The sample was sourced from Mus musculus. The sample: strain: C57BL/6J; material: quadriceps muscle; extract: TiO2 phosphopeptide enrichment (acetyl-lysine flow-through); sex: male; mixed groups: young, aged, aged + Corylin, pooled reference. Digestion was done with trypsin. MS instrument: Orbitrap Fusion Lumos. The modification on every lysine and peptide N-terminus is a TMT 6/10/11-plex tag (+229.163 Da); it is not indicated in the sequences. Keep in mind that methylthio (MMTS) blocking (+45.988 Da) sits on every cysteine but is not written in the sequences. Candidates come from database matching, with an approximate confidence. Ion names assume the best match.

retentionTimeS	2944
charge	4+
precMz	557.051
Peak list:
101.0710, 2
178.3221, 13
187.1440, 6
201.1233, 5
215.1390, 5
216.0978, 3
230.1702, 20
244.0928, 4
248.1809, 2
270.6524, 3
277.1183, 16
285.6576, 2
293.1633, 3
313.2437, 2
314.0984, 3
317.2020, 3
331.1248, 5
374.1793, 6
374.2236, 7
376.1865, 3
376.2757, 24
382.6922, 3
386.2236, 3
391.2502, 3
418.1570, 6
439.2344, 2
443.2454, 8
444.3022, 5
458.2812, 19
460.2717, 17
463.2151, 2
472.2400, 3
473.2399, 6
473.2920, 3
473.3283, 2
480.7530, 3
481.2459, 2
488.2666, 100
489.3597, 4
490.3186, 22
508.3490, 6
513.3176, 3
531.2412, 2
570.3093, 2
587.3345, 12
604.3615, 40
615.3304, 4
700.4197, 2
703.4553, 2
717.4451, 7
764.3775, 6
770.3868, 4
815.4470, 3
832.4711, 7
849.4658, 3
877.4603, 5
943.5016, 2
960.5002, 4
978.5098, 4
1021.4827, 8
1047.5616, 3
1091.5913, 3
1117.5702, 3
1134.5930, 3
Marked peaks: 376.2757 [y1 +K], 490.3186 [y2 +N], 604.3615 [y3 +N], 717.4451 [y4 +I], 832.4711 [y5 +D], 1047.5616 [y7 +SQ], 1134.5930 [y8 +S], 317.2020 [b1 +S], 374.2236 [b2 +G], 488.2666 [b3 +N], 764.3775 [b5 +P(+15.99)Y], 877.4603 [b6 +I], 978.5098 [b7 +T], 1091.5913 [b8 +L], 473.2920 [y2-NH3], 587.3345 [y3-NH3], 700.4197 [y4-NH3], 815.4470 [y5-NH3], 943.5016 [y6-NH3], 1117.5702 [y8-NH3], 960.5002 [b7-H2O], 460.2717 [a3], 849.4658 [a6], 187.1440 [internal IT-CO], 201.1233 [internal LS], 215.1390 [internal IT], 216.0978 [internal SQ], 244.0928 [internal QD], 277.1183 [internal P(+15.99)Y], 331.1248 [internal SQD], 418.1570 [internal SSQD], 101.0710 [immonium Q], 230.1702 [tag ion]
Peptide: SGNP(+15.99)YITLSSQDINNK
Confidence in the match: likely, 65%
Close rivals: another sequence or form, long shot, 35%
Precursor neutral mass: 2224.175 Da